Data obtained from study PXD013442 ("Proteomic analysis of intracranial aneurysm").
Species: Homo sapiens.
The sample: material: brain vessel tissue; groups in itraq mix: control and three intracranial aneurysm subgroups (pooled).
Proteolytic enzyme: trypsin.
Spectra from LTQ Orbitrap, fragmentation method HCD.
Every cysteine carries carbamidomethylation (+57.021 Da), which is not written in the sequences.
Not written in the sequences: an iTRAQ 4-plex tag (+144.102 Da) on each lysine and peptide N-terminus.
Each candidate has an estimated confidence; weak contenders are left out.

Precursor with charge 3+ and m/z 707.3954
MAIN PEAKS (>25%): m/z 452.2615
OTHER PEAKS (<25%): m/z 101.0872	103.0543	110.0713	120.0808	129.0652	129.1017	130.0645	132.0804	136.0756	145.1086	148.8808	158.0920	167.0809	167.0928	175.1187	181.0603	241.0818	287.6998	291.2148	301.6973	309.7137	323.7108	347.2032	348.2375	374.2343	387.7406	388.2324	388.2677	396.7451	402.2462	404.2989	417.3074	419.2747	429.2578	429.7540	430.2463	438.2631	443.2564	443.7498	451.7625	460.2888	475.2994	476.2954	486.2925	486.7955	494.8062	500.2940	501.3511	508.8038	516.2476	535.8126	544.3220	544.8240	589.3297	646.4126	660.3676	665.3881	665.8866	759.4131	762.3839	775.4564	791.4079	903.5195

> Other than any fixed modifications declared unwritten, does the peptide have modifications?
No modification to report.

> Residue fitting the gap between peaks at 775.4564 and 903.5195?
Subtraction gives 128.0631, which matches the residue mass of glutamine (Q) (128.0586).

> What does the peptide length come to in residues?
Peptide length = 16 residues.

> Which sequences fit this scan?
* KTQEQLALEMAELTAR (99%)

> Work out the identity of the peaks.
ion	m/z
y(1)	175.1187
y(3)	347.2032
y(4)	460.2888
y(5)	589.3297
y(6)	660.3676
y(7)	791.4079
b(1)	417.3074
b(3)	646.4126
b(3)^2	323.7108
b(4)	775.4564
b(4)^2	388.2324
b(5)	903.5195
b(5)^2	452.2615
b(6)^2	508.8038
b(7)^2	544.3220
b(9)^2	665.3881
y(1)-NH3	158.0920
b(5)-NH3^2	443.7498
b(6)-NH3^2	500.2940
b(7)-NH3^2	535.8126
whole tag	145.1086
b(7)^2 13C	544.8240
b(9)^2 13C	665.8866

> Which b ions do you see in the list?
b1, b3, b4, b5, b6, b7 and b9.

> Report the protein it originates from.
Moesin (MSN, P26038), residues 412 to 427.